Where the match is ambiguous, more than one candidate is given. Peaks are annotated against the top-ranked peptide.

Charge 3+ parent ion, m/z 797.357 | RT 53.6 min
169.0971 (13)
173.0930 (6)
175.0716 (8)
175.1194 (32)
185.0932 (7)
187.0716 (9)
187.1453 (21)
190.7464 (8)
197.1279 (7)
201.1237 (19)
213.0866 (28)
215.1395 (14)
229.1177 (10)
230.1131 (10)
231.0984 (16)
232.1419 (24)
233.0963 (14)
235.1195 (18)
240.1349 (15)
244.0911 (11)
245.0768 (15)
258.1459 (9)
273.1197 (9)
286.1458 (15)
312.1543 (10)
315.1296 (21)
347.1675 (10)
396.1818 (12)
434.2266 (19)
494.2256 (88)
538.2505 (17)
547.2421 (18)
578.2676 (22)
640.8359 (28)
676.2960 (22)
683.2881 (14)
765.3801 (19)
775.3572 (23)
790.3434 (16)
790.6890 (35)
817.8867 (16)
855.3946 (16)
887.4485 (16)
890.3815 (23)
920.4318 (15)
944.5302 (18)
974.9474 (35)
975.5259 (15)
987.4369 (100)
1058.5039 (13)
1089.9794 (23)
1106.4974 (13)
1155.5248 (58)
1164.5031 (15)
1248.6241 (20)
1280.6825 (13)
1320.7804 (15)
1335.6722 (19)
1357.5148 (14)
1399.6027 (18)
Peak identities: 169.0971 = int PA, 175.0716 = b2, 175.1194 = y1, 185.0932 = int PD-CO, 187.0716 = int AD, 201.1237 = int VE-CO, 213.0866 = int PD, 229.1177 = int VE, 230.1131 = int ASA, 232.1419 = y2, 244.0911 = b3-H2O, 245.0768 = int DE, 273.1197 = int SAN, 312.1543 = int PDV, 315.1296 = b4-H2O, 347.1675 = y3, 494.2256 = y9²⁺, 547.2421 = y5, 578.2676 = y11²⁺, 676.2960 = y6, 775.3572 = y7, 890.3815 = y8, 920.4318 = b10, 987.4369 = y9, 1106.4974 = b12, 1155.5248 = y11, 1399.6027 = y13
Putative peptide: SSSAMASANLADEPAPDVEAEDGR (99%)
Modified residues: none
Formula: C95H152N28O42S
Source protein: Caskin-1 (Caskin1, Q6P9K8)
Protein positions: 955-978
Species: Mus musculus
Measured neutral mass: 2389.049 Da
Order not shown by the fragments: S3-L10, P14-A15, A20-E21

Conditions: Taxonomy: Mus musculus. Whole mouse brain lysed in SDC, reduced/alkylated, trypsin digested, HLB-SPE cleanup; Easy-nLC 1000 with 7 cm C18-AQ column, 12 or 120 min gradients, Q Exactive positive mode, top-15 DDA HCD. Experimental condition: material: brain tryptic digest; dose: 100 ng peptide injected. Digestion: trypsin. Acquired on Q Exactive with HCD.